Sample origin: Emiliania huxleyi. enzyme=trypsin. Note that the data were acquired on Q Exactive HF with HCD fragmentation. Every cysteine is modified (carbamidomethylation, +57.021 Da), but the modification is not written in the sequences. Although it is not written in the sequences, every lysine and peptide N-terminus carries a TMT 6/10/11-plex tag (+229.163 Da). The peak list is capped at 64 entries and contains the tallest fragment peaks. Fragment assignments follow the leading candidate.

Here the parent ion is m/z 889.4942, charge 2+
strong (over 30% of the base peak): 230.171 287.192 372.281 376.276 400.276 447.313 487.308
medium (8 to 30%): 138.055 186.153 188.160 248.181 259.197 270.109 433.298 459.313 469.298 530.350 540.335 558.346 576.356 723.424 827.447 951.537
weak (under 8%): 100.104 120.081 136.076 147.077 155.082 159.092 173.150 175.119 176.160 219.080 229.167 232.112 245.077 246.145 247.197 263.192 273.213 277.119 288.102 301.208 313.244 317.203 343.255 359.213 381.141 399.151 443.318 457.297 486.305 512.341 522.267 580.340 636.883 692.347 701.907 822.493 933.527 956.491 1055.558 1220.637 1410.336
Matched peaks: 376.276 is y(1) +K, 447.313 is y(2) +A, 576.356 is y(3) +E, 723.424 is y(4) +F, 822.493 is y(5) +V, 951.537 is y(6) +E, 1220.637 is y(9) +PGD, 287.192 is b(1) +G, 400.276 is b(2) +L, 487.308 is b(3) +S, 558.346 is b(4) +A, 827.447 is b(7) +PGD, 956.491 is b(8) +E, 1055.558 is b(9) +V, 933.527 is y(6)-H2O, 469.298 is b(3)-H2O, 540.335 is b(4)-H2O, 259.197 is a(1), 372.281 is a(2), 459.313 is a(3), 530.350 is a(4), 155.082 is internal-PG, 245.077 is internal-DE, 270.109 is internal-PGD, 277.119 is internal-FE, 399.151 is internal-PGDE, 120.081 is immonium F, 230.171 is cleaved tag
Peptide: GLSAPGDEVFEAK - very strong
Modified residues: only the fixed ones
Precursor mass error: +4.2 ppm
Backbone bonds with an ion: 10 of 12
Species: Emiliania huxleyi
Observed mass: 1776.974 Da
Specificity: one end was not made by the enzyme
Stretches of unproven order: P5-D7